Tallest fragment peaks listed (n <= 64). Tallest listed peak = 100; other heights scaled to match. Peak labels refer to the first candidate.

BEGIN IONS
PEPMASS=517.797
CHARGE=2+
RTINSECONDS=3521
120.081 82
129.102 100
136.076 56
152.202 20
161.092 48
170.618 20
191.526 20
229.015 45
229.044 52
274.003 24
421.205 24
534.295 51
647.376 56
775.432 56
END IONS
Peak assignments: 161.09 y2 +AA, 421.21 b3 +KEY, 534.30 b4 +I, 647.38 b5 +I, 775.43 b6 +Q, 136.08 imm Y
First choice: KEYIIQVAA, high
Modified residues: none | Elemental formula: C48H79N11O14 | Intensity explained: 44% | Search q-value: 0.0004 | Species: Homo sapiens

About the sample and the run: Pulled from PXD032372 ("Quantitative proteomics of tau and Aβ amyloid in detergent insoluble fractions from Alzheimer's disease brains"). The specimen is from Homo sapiens. The sample: material: frontal cortex; clinical group: Alzheimer's disease. The digesting enzyme was Lys-N. Note that the data were acquired on Orbitrap Eclipse with HCD fragmentation.